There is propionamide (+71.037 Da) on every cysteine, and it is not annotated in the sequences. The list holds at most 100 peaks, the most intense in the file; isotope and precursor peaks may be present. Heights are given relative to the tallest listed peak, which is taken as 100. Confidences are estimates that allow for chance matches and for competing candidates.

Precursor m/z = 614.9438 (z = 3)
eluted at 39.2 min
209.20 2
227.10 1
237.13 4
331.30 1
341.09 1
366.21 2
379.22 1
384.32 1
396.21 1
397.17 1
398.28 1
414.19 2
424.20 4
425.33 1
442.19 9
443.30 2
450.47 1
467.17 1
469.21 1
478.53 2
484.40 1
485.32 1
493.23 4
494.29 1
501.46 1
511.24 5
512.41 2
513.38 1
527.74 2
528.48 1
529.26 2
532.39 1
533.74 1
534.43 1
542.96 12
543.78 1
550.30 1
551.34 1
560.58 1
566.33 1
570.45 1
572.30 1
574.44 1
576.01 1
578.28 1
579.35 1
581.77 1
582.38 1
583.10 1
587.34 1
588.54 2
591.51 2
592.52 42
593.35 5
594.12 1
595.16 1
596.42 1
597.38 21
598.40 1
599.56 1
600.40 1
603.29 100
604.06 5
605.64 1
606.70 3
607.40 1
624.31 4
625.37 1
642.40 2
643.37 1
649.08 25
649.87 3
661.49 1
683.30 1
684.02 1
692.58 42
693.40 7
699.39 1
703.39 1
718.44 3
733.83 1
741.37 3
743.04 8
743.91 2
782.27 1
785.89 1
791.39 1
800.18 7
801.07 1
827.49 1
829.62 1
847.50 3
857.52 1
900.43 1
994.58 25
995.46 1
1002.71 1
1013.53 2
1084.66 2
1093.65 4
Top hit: EDNTSIVENM(+15.99)DEFRK
Estimated confidence: 99%
Monoisotopic mass: 1841.8102 Da; Error: -0.3 ppm; Matched intensity: 37%; Backbone bonds with an ion: 7 of 14; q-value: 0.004; Source protein: Proline--tRNA ligase 2 (proS2, Q18CD7); Protein positions: 405-419
Assignments:
m/z 478.53: y_7 2+
m/z 542.96: y_8 2+
m/z 592.52: y_9 2+
m/z 649.08: y_10 2+
m/z 692.58: y_11 2+
m/z 743.04: y_12 2+
m/z 800.18: y_13 2+
m/z 442.19: b_4-H2O
m/z 741.37: b_7-H2O
m/z 443.30: b_4-H2O M+1

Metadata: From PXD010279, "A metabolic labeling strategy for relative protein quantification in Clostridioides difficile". Source species: Clostridioides difficile 630. Recorded for this sample: strain: 630Δerm; material: cells; extract: cytosolic protein fraction; medium: brain heart infusion (BHI) complex medium; time: late exponential phase; internal standard: 15N-labelled cells grown on 15N-CDCM. Protease for the digest: trypsin. Spectra were acquired by CID fragmentation; the instrument was LTQ Orbitrap Velos. Expect fragment mass errors of up to 0.5 m/z.